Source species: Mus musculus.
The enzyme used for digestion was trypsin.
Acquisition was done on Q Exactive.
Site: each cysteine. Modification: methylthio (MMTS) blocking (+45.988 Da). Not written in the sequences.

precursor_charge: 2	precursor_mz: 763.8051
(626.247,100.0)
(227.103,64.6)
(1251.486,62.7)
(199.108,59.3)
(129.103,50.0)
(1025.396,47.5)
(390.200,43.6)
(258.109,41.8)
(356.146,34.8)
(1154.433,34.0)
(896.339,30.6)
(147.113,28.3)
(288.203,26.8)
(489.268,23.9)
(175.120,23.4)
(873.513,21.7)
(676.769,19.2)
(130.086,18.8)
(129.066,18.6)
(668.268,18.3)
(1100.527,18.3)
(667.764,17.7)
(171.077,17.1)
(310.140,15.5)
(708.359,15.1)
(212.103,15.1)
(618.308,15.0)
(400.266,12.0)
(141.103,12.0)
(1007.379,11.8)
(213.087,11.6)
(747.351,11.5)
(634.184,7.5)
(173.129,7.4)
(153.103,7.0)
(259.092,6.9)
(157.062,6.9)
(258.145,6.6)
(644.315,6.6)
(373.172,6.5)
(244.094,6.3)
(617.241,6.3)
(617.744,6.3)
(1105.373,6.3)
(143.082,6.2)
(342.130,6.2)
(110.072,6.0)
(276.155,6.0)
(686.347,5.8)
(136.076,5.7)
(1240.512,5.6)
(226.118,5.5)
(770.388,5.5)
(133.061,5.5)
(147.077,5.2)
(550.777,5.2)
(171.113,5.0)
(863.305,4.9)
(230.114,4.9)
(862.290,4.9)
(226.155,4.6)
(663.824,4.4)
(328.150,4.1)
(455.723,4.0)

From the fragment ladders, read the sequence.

The precursor ion (m/z 763.8051, charge 2+) has a neutral mass of 1525.596 Da.

y series, read from the C-terminus, beginning at water plus a proton (19.018):
y1 147.113: +128.095 = K
y2 276.155: +129.042 = E
y3 390.200: +114.045 = N
y4 489.268: +99.068 = V
y5 618.308: +129.040 = E
y6 747.351: +129.043 = E
y7 896.339: +148.988 = C(+45.99)
y8 1025.396: +129.057 = E
y9 1154.433: +129.037 = E
y10 1251.486: +97.053 = P
Intact peptide (MH+) less the final y ion: 275.12 = a gap (could be F + Q, or K + M(+15.99), in either order)

The steps fix <275.12>PEECEEVNEK, where a mass stands for residues that they leave open.

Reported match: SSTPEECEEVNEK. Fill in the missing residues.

275.12: SST, 275.112 by calculation
The peptide's calculated mass is 1525.591 Da.

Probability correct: 0.99
Assigned peaks: 147.113: y_1, 276.155: y_2, 390.200: y_3, 489.268: y_4, 618.308: y_5, 747.351: y_6, 896.339: y_7, 1025.396: y_8, 1154.433: y_9, 1251.486: y_10, 626.247: y_10^2, 676.769: y_11^2, 373.172: b_4, 129.103: y_1-H2O, 130.086: y_1-NH3, 258.145: y_2-H2O, 1007.379: y_8-H2O, 617.241: y_10-H2O^2, 667.764: y_11-H2O^2, 157.062: b_2-H2O, 258.109: b_3-H2O, 147.077: a_2, 171.113: int TP-CO, 199.108: int TP, 227.103: int PE, 244.094: int NE, 259.092: int EE, 310.140: int TPE-H2O, 328.150: int TPE, 356.146: int PEE, 634.184: int PEECE, 617.744: y_10-H2O^2 iso1, 668.268: y_11-H2O^2 iso1